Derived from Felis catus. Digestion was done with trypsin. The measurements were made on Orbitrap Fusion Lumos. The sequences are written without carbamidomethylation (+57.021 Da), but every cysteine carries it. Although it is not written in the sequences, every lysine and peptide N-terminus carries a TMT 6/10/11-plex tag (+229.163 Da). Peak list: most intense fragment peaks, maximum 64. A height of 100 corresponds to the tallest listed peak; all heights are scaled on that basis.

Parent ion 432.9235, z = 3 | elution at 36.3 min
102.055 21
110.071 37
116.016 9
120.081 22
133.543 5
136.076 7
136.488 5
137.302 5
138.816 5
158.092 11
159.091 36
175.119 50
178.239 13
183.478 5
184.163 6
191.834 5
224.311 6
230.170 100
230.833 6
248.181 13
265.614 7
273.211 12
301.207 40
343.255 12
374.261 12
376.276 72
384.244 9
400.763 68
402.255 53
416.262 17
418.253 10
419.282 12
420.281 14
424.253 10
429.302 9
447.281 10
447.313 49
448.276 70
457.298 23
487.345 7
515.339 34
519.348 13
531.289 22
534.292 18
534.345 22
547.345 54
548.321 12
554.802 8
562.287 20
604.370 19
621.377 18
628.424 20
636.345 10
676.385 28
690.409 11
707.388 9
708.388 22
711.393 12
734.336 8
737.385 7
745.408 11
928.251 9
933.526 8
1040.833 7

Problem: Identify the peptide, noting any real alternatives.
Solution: AFVESSAK
Assignment confidence: almost certain

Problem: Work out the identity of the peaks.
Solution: 102.055: immonium E | 120.081: immonium F | 230.170: cleaved tag | 273.211: a1 | 301.207: b1 | 376.276: y1 | 420.281: a2 | 429.302: y2-H2O | 447.313: y2 | 448.276: b2 | 519.348: a3 | 534.345: y3 | 547.345: b3 | 621.377: y4 | 676.385: b4 | 745.408: b5-H2O

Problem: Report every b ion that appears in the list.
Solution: b1, b2, b3 and b4.

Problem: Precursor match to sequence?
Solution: m/z calculated: 432.9236. Resulting error: -0.3 ppm.

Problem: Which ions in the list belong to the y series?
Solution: y1, y2, y3 and y4.